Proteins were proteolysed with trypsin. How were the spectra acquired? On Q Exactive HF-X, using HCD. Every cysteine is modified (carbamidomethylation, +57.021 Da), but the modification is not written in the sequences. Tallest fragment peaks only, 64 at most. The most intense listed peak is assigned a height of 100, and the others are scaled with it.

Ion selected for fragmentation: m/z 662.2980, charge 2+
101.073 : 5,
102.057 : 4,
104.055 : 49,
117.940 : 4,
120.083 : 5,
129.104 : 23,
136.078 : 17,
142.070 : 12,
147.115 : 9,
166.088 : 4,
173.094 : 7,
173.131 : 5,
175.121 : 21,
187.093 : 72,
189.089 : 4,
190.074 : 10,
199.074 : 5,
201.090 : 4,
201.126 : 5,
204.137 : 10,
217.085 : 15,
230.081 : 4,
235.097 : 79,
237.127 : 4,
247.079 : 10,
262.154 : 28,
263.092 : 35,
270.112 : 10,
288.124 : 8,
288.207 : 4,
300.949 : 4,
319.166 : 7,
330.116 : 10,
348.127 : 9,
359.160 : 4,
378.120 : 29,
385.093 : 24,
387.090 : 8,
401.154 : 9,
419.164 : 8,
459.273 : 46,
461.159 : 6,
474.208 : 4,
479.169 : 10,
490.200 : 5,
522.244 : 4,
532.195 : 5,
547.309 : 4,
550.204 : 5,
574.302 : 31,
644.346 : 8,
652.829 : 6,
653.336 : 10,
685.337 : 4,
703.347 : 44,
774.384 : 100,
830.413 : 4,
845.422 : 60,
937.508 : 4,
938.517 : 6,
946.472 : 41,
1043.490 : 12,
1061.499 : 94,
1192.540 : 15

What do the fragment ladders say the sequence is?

The 2+ precursor at m/z 662.2980 corresponds to a neutral mass of 1322.581 Da.

y ladder from the C-terminus, baseline water + proton = 19.018:
y1 175.121: +156.103 = R
y2 288.207: +113.086 = L/I
y4 459.273: +171.066 = maybe G + N; order not shown
y5 574.302: +115.029 = D
y6 703.347: +129.045 = E
y7 774.384: +71.037 = A
y8 845.422: +71.038 = A
y9 946.472: +101.050 = T
y10 1061.499: +115.027 = D
y11 1192.540: +131.041 = M
From the final y ion to the whole peptide (MH+): 131.05 = M

Stepping through the b ions from the N-terminus, beginning from a proton (1.007):
b2 263.092: +262.085 = maybe D + F, or M + M; order not shown
b3 378.120: +115.028 = D
b4 479.169: +101.049 = T
b5 550.204: +71.035 = A

What the steps support is MMDTAAED[gap 171.066]LR; they leave the rest open. Mass does not tell L from I, so L stands for either.

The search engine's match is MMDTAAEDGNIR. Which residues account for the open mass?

171.066 = GN (calculated 171.064)
Total: 1322.559 Da calculated, 1322.581 Da from the precursor.

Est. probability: 99%
Fragment ions: 175.121 -> y1 | 288.207 -> y2 | 459.273 -> y4 | 574.302 -> y5 | 703.347 -> y6 | 774.384 -> y7 | 845.422 -> y8 | 946.472 -> y9 | 1061.499 -> y10 | 1192.540 -> y11 | 263.092 -> b2 | 378.120 -> b3 | 479.169 -> b4 | 550.204 -> b5 | 685.337 -> y6-H2O | 1043.490 -> y10-H2O | 522.244 -> y10-H2O(2+) | 461.159 -> b4-H2O | 532.195 -> b5-H2O | 235.097 -> a2 | 173.094 -> internal-TA | 189.089 -> internal-DT-CO | 199.074 -> internal-DT-H2O | 201.090 -> internal-AE | 217.085 -> internal-DT | 247.079 -> internal-MD | 270.112 -> internal-DTA-H2O | 288.124 -> internal-DTA | 330.116 -> internal-MDT-H2O | 348.127 -> internal-MDT | 359.160 -> internal-DTAA | 419.164 -> internal-MDTA | 102.057 -> immonium E | 104.055 -> immonium M